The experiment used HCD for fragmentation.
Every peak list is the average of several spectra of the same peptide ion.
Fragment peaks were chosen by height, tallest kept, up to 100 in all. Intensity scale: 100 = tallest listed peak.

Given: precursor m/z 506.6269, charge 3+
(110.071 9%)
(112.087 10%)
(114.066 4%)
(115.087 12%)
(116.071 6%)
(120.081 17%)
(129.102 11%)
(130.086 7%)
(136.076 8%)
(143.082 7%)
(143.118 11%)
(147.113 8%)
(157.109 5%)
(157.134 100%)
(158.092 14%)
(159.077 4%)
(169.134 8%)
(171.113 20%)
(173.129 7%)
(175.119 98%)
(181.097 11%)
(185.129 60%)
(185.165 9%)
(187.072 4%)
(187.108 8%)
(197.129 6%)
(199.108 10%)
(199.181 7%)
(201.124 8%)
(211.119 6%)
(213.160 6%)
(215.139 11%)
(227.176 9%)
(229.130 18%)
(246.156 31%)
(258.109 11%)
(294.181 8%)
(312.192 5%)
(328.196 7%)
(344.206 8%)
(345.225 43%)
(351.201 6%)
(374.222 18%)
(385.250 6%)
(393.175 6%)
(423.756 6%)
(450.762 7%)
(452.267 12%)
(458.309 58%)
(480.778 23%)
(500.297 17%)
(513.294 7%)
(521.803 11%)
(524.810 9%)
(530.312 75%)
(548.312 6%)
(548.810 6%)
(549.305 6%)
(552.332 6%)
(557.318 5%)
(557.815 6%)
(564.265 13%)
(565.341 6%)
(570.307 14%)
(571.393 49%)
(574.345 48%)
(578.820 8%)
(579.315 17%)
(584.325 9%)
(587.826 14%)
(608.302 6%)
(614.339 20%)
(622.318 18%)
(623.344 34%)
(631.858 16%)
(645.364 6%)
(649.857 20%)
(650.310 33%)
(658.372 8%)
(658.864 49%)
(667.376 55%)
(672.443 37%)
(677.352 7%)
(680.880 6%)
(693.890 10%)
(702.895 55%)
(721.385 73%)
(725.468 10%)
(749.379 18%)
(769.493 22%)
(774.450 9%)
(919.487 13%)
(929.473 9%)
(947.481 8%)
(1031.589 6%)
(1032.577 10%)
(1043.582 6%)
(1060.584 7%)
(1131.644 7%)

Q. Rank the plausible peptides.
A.
#1 LAADVTGVPTLLVAR and a sodium ion in place of a proton (+21.982 Da), position not fixed by the fragments (prob. 0.99)

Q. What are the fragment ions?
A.
ion	m/z
y1	175.12
y2	246.16
y3	345.23
y4	458.31
y5	571.39
y6	672.44
y7	769.49
y7^2	385.25
y12^2	631.86
y13^2	667.38
y14^2	702.90
b2	185.13
b4	393.18
b7	650.31
b8	749.38
b10	947.48
y1-18	157.11
y1-17	158.09
y2-17	229.13
y3-17	328.20
y12-17^2	623.34
y13-18^2	658.37
y13-17^2	658.86
y14-18^2	693.89
b10-18	929.47
a2	157.13
a7	622.32
a8	721.39
a10	919.49
int(AA-28)	115.09
int(AA)	143.08
int(VA-28)	143.12
int(TG)	159.08
int(VP-28)	169.13
int(VA)	171.11
int(VT-28)	173.13
int(PT-18)	181.10
int(LV-28)	185.17
int(VP)	197.13
int(PT)	199.11
int(LL-28)	199.18
int(VT)	201.12
int(LV)	213.16
int(TL)	215.14
int(LL)	227.18
int(PTL-18)	294.18
int(PTL)	312.19
imm. R-17	112.09

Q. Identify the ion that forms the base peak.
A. Assignment for m/z 157.134: a2, i.e. the first 2 residues (LA), charge 1+, minus CO.

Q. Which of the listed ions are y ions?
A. y1, y2, y3, y4, y5, y6, y7, y12, y13 and y14.